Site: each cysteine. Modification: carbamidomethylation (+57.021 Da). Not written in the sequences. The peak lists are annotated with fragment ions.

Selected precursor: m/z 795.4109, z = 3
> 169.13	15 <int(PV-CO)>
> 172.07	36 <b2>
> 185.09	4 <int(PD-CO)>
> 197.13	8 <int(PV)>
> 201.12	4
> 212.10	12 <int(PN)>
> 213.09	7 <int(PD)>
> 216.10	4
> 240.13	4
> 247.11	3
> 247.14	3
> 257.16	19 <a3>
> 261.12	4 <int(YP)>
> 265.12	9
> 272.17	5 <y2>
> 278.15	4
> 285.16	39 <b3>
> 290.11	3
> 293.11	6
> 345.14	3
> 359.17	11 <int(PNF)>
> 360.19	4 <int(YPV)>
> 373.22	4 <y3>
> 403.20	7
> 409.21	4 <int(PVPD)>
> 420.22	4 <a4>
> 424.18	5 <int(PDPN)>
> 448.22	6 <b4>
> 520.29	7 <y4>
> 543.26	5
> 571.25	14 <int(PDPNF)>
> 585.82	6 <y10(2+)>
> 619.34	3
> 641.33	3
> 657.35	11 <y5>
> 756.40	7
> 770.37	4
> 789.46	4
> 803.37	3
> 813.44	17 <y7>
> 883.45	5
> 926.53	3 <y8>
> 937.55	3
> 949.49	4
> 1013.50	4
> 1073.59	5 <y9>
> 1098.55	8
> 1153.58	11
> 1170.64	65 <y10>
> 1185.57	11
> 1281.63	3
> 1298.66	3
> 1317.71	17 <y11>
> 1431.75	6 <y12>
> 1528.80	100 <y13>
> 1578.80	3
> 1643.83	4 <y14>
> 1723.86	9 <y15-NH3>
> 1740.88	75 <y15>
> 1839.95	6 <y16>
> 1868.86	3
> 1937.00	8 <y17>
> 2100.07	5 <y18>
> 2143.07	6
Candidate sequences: {"GNIYPVPDPNFPFLGVHFTPR": "very strong"}
Molecular formula: C115H162N28O28
Calculated monoisotopic mass: 2383.2113 Da
Mass error: -0.2 ppm
Explained intensity: 79%
Bonds covered: 17 of 20
Protein match: L-2-hydroxyglutarate dehydrogenase, mitochondrial (v1g172254, A7SMW7)
Species: Nematostella vectensis
Neutral mass: 2383.211 Da
Residues whose order the peaks leave open: G1-N2, G15-V16, P20-R21

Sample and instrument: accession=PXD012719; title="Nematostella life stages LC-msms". Sample source (organism): Nematostella vectensis. Digestion protease: trypsin. Instrument = Q Exactive. Peaks come from MaxQuant's processed lists, in which most multiply charged fragments are given as 1+.